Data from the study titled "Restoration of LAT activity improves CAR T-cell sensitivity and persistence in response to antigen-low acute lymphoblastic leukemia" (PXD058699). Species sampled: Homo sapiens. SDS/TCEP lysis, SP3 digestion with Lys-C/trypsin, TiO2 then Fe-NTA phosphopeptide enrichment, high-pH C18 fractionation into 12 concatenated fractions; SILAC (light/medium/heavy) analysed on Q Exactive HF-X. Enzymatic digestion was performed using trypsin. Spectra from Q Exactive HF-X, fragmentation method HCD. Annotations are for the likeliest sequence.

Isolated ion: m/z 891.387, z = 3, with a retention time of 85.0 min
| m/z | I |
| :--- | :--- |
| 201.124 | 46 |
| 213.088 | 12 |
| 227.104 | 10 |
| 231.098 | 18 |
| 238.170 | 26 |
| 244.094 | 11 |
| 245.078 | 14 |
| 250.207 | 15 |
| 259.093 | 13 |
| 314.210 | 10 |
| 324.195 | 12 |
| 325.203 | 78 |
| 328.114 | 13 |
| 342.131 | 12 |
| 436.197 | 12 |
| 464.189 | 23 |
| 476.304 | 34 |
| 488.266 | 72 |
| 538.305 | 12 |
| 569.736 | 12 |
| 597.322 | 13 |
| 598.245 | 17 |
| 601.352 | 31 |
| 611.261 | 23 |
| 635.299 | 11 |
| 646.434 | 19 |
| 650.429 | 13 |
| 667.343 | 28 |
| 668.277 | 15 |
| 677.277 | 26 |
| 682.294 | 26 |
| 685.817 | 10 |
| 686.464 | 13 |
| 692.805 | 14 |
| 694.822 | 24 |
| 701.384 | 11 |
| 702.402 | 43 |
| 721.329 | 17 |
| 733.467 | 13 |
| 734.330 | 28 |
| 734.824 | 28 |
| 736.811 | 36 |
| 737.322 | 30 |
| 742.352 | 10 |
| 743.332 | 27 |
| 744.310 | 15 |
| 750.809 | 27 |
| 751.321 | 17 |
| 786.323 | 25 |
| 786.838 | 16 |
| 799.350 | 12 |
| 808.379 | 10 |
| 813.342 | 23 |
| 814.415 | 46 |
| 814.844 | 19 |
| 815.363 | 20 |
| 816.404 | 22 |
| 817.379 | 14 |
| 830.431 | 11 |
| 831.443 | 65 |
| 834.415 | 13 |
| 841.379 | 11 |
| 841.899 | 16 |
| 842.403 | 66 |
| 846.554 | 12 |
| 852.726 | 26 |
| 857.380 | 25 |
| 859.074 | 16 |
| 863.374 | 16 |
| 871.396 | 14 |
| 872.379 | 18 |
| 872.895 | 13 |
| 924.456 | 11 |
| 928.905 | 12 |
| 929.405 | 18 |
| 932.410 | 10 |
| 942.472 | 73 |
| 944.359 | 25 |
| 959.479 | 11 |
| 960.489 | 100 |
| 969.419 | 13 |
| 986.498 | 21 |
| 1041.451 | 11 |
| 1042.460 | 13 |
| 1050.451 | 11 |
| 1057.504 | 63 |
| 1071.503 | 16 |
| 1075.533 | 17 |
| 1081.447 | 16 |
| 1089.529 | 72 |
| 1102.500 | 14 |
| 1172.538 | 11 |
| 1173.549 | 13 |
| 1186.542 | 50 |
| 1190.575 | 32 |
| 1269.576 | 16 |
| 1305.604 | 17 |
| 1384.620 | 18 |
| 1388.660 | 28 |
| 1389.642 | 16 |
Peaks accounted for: y2 +SK(+4) 238.170, y3 +S 325.203, y4 +Y 488.266, y5 +L 601.352, y6 +T 702.402, y7 +E 831.443, y8 +E 960.489, y9 +E 1089.529, y10 +T 1190.575, y11 +D 1305.604, b2 +SL 201.124, b3 +L 314.210, b5 +SH 538.305, b6 +E 667.343, b7 +F 814.415, b8 +Q 942.472, b9 +D 1057.504, b10 +E 1186.542, y10-NH3 1173.549, y12-H3PO4++ 694.822, b8-H2O 924.456, b11-H3PO4 1269.576, b11-H3PO4++ 635.299, b12-H3PO4++ 692.805, b13-H3PO4++ 743.332, b15-H3PO4++ 872.379, internal TE-H2O 213.088, internal TE 231.098, internal QD 244.094, internal DE 245.078, internal EE 259.093
Sequence: SLLSHEFQDET(ph)DTEEETLYSSK(+4), probability 99%
Mods: phosphorylation on T11 and a SILAC label on K22
Formula: C110H163[2H]4N26O49P
Explained intensity: 46%
Taxon: Homo sapiens
Measured neutral mass: 2671.139 Da